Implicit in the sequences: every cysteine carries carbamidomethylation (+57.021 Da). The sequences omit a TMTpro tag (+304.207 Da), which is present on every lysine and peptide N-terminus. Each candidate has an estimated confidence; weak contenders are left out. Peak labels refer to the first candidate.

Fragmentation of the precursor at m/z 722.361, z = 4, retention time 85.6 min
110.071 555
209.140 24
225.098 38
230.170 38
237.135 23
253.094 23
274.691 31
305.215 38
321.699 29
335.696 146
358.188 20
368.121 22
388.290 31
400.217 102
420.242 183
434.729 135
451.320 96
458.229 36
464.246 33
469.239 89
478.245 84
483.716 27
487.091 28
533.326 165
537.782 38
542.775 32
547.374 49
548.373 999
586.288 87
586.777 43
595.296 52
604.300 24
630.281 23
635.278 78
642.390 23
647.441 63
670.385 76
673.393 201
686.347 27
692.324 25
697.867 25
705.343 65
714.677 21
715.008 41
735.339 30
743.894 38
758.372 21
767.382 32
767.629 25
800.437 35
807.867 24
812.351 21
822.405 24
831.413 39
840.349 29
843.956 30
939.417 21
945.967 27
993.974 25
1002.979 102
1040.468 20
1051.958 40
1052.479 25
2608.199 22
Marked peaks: imm H = 110.071, int(HV-28) = 209.140, int(DH-28) = 225.098, int(HV) = 237.135, int(DH) = 253.094, y2^2+ = 274.691, tag ion = 305.215, b3^2+ = 335.696, int(DDH) = 368.121, b4^2+ = 400.217, b1 = 420.242, b5-98^2+ = 434.729, y1 = 451.320, b6-98^2+ = 478.245, b5^2+ = 483.716, b2 = 533.326, y2 = 548.373, b8-98^2+ = 595.296, b8-18^2+ = 635.278, a3 = 642.390, y3 = 647.441, b3 = 670.385, precursor-98^4+ = 697.867, b10-18^2+ = 735.339, y11^2+ = 743.894, b12-98^2+ = 767.382, y12^2+ = 800.437, b13-98^2+ = 831.413, y13^2+ = 843.956, b16-98^2+ = 1002.979, b16^2+ = 1051.958
Possible peptides:
1. DLHES(+79.97)SFSLSGSQIDDHVPK - 0.98
Molecular formula: C110[13C]14H195N28[15N]4O44P
Intensity explained: 73%
Bonds covered: 12 of 19
From protein: Dihydropyrimidinase-related protein 5 (Dpysl5, Q9EQF6)
Residues: 527-546
Measured neutral mass: 2885.415 Da

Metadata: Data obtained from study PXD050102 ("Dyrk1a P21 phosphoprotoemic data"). The sample under study is from Mus musculus. Digestion: trypsin. Instrument: Orbitrap Fusion, HCD.